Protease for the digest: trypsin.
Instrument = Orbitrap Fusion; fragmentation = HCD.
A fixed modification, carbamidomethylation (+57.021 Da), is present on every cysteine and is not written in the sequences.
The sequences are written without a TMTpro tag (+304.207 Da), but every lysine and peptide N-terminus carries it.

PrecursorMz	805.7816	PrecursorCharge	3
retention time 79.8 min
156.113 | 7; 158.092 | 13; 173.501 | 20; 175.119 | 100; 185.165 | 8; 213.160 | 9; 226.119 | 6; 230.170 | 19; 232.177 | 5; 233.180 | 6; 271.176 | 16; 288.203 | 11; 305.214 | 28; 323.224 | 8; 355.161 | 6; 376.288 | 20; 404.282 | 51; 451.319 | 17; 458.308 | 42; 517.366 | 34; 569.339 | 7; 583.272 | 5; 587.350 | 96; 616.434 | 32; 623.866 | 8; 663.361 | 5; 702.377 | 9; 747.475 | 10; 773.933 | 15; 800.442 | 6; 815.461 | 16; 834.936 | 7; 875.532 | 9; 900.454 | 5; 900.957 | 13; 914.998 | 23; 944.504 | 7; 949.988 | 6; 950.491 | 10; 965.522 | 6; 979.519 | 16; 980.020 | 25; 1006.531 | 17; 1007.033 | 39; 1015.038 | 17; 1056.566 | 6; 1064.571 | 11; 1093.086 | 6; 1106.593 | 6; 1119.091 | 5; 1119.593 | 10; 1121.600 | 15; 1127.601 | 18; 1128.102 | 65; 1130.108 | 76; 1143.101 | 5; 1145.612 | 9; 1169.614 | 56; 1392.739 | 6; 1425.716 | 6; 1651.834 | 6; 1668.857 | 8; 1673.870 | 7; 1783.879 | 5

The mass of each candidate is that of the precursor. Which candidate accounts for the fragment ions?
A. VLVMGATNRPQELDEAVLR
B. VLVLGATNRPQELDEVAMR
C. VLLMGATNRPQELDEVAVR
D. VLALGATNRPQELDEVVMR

Answer: A

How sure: 0.99
Labelled peaks: 175.12 y(1), 587.35 y(5), 1169.61 y(10), 404.28 b(1), 458.31 y(4), 1007.03 y(18)++ isotope, 517.37 b(2), 616.43 b(3), 305.21 tag ion, 980.02 b(15)++ isotope, 915.00 b(14)++, 376.29 a(1), 1015.04 b(16)++, 1006.53 y(18)++, 271.18 y(2)-NH3, 815.46 y(7), 979.52 b(15)++, 158.09 y(1)-NH3, 288.20 y(2), 1064.57 b(17)++, 747.48 b(4), 950.49 y(17)++ isotope, 702.38 y(6), 213.16 int LV, 875.53 b(6), 185.17 int LV-CO, 1668.86 y(15), 623.87 b(9)++, 944.50 y(8), 569.34 y(5)-H2O, 834.94 y(15)++, 355.16 int PQE, 1651.83 y(15)-NH3, 949.99 y(17)++, 226.12 int PQ, 900.45 y(16)++, 583.27 int PQELD, 663.36 y(11)++